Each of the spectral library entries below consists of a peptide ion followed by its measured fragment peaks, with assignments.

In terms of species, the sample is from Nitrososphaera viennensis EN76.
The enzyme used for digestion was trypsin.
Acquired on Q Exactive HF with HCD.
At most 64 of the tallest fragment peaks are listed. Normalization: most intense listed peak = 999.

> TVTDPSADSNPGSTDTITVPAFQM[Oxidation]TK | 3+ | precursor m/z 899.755
156.065 | 39
157.060 | 68
168.065 | 64
169.097 | 45 [int(PA)]
173.128 | 348 [a2+]
181.060 | 43
187.143 | 50
194.044 | 51
201.123 | 234 [b2+]
211.071 | 221
217.081 | 45 [int(TD)]
228.097 | 43
228.134 | 57
229.081 | 106
258.107 | 56
259.092 | 36
276.191 | 39
288.118 | 439
298.175 | 40 [int(TVP)]
302.169 | 44 [b3+]
342.176 | 80
371.155 | 86 [int(DPSA)]
395.194 | 51 [y3+]
410.203 | 47
417.196 | 103 [b4+]
419.708 | 145 [y7++]
440.176 | 39
441.243 | 47
444.225 | 47 [int(PAFQ)]
458.187 | 95 [int(PSADS)]
541.224 | 64
572.228 | 58 [int(PSADSN)]
654.309 | 53 [b7-H2O+]
670.319 | 65 [y5+]
672.318 | 68 [b7+]
741.357 | 44 [y6+]
755.353 | 135
773.825 | 76
774.411 | 342 [y7-CH4SO+]
781.386 | 60
782.365 | 69
788.306 | 41
820.401 | 40 [y7-H2O+]
838.410 | 999 [y7+]
873.481 | 40 [y8-CH4SO+]
890.897 | 39
891.399 | 81
895.454 | 46
937.483 | 91 [y8+]
970.408 | 88 [b10-H2O+]
974.527 | 72 [y9-CH4SO+]
988.417 | 136 [b10+]
1024.416 | 42
1038.524 | 257 [y9+]
1056.371 | 60
1151.606 | 54 [y10+]
1194.516 | 36
1195.527 | 45
1229.526 | 45 [b13+]
1258.518 | 49
1259.519 | 112
1357.599 | 62
1358.594 | 86
1528.627 | 44 [b16-H2O+]
Match probability: 99%

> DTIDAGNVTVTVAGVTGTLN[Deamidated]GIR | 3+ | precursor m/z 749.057
129.102 | 75
144.065 | 96
171.112 | 48 [int(VA)]
173.128 | 152 [int(VT-CO)]
175.118 | 154 [y1+]
183.112 | 69 [int(VT-H2O)]
189.086 | 263 [a2+]
199.071 | 92 [b2-H2O+]
201.123 | 161 [int(VT)]
217.081 | 387 [b2+]
228.134 | 80 [int(VAG)]
229.117 | 61 [int(ID)]
284.123 | 95
284.159 | 116
302.170 | 52 [a3+]
312.154 | 322 [b3-H2O+]
329.181 | 48 [y6-NH3++]
330.165 | 97 [b3+]
345.223 | 661 [y3+]
385.132 | 74
403.145 | 50
407.723 | 59 [y8-H2O++]
427.181 | 49 [b4-H2O+]
435.203 | 55
443.222 | 82 [y4-NH3+]
445.191 | 173 [b4+]
453.244 | 47
457.200 | 70
460.250 | 385 [y4+]
498.216 | 88 [b5-H2O+]
516.229 | 115 [b5+]
535.260 | 122
540.238 | 53
573.333 | 173 [y5+]
584.794 | 126
639.310 | 63
674.380 | 207 [y6+]
687.294 | 47 [b7+]
713.393 | 47 [y7-H2O+]
731.402 | 809 [y7+]
740.354 | 60
768.348 | 57 [b8-H2O+]
769.335 | 57 [b8-NH3+]
786.361 | 171 [b8+]
814.444 | 69 [y8-H2O+]
832.450 | 999 [y8+]
839.423 | 67
853.444 | 59
866.423 | 63
869.397 | 94 [b9-H2O+]
887.404 | 74 [b9+]
931.518 | 198 [y9+]
968.463 | 74 [b10-H2O+]
970.535 | 84 [y10-H2O+]
988.539 | 897 [y10+]
1041.561 | 61 [y11-H2O+]
1059.576 | 662 [y11+]
1069.514 | 89 [b11-H2O+]
1087.521 | 78 [b11+]
1158.641 | 119 [y12+]
1241.677 | 51 [y13-H2O+]
1259.692 | 213 [y13+]
1358.755 | 58 [y14+]
1459.804 | 76 [y15+]
Match probability: 98%